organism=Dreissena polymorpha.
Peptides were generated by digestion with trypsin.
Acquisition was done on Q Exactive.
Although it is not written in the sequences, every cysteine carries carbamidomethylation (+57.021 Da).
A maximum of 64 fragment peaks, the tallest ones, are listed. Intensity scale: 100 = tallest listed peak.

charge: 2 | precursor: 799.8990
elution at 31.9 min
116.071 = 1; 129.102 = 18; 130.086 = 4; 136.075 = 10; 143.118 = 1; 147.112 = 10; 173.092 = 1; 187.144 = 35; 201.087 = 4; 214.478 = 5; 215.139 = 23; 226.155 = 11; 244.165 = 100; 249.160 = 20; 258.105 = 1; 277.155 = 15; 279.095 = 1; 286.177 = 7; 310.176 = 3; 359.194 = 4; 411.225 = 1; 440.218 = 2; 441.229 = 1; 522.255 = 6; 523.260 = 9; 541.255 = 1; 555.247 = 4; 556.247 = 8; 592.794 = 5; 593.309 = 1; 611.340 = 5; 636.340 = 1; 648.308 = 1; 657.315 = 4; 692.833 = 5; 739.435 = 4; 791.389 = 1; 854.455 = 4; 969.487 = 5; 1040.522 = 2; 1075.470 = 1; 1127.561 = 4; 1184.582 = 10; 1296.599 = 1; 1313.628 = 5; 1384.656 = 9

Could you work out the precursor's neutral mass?
First m/z − 1.00728, then × 2: 1597.783 Da.

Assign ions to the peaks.
187.144 a2, 215.139 b2, 129.102 y1-H2O, 1184.582 y11, 147.112 y1, 136.075 Imm-Y, 1384.656 y13, 286.177 b3, 592.794 y11++, 692.833 y13++, 1313.628 y12, 611.340 y5, 969.487 y8, 657.315 y12++, 739.435 y6, 1127.561 y10, 130.086 y1-NH3, 854.455 y7, 201.087 internal-AE, 310.176 y2, 1040.522 y9, 1296.599 y12-NH3, 411.225 y3, 541.255 b6-H2O, 173.092 internal-AE-CO, 648.308 y12-H2O++, 791.389 precursor-NH3++

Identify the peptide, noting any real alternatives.
TLAEGSADDKSLTYK
Chance of being right: 99%
Also possible: -

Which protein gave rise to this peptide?
Peptidyl-prolyl cis-trans isomerase (DPMN_109591, A0A9D4QN57), residues 65 to 79.

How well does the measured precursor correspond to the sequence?
Computed m/z 799.8990, giving -0.1 ppm error.